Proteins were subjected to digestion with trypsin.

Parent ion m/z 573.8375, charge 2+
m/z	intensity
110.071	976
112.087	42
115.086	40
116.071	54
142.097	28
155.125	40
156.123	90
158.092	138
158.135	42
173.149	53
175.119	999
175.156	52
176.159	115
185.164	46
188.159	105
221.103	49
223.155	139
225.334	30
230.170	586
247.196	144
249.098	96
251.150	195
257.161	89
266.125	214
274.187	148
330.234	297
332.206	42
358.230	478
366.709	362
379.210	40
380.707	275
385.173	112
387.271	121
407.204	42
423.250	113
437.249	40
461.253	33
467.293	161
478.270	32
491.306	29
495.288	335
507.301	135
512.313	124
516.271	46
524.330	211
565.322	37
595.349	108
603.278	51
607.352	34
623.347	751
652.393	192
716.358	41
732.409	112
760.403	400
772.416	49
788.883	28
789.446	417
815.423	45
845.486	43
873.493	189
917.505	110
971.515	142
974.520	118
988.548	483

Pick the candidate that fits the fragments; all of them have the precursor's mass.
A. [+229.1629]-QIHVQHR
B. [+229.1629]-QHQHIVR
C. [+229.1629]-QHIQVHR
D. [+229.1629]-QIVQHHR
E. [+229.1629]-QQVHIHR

B fits best.

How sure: 99%
Peaks accounted for: [(175.119, "y1 +R"), (274.187, "y2 +V"), (387.271, "y3 +I"), (524.330, "y4 +H"), (652.393, "y5 +Q"), (789.446, "y6 +H"), (358.230, "b1 +[+229.1629]-Q"), (495.288, "b2 +H"), (623.347, "b3 +Q"), (760.403, "b4 +H"), (380.707, "b4(2+)"), (873.493, "b5 +I"), (437.249, "b5(2+)"), (158.092, "y1-NH3"), (257.161, "y2-NH3"), (507.301, "y4-NH3"), (772.416, "y6-NH3"), (330.234, "a1"), (467.293, "a2"), (595.349, "a3"), (732.409, "a4"), (565.322, "p-NH3(2+)"), (223.155, "internal HI-CO"), (251.150, "internal HI"), (266.125, "internal HQ"), (379.210, "internal QHI"), (516.271, "internal HQHI"), (110.071, "imm(H)"), (112.087, "imm(R-NH3)"), (230.170, "cleaved tag")]